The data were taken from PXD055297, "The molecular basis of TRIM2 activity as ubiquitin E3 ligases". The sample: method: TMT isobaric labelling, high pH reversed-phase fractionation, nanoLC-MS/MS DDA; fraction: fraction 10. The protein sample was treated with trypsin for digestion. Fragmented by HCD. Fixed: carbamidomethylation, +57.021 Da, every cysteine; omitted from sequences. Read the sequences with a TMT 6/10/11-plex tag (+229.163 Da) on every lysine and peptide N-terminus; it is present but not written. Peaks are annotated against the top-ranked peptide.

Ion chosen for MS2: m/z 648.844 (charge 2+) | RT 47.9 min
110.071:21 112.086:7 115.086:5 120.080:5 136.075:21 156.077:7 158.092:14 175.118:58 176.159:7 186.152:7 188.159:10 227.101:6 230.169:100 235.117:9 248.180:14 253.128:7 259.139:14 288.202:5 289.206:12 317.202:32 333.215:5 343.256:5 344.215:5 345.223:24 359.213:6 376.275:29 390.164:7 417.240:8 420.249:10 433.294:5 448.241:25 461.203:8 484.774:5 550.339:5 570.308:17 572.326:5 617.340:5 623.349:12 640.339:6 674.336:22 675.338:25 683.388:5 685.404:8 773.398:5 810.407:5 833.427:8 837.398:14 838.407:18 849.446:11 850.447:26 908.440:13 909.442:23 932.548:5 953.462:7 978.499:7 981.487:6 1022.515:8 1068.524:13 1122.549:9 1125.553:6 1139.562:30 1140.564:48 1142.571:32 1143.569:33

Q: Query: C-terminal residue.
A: R, arginine.

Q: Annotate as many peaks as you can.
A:
175.12 → y1 +R
623.35 → y5
849.45 → y7 +PE
317.20 → b1 +S
448.24 → b2 +M
674.34 → b4 +PE
837.40 → b5 +Y
908.44 → b6 +A
158.09 → y1-NH3
259.14 → y2-NH3
289.21 → a1
420.25 → a2
390.16 → int. PEY
461.20 → int. PEYA
112.09 → imm(R-NH3)
136.08 → imm(Y)
230.17 → tag ion

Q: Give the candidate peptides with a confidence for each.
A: SMPEYALTR 99%

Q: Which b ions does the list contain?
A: b1, b2, b4, b5 and b6.

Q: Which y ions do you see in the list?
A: y1, y5 and y7.

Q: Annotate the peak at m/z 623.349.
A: m/z 623.349 is y5: the last 5 residues (YALTR), charge 1+.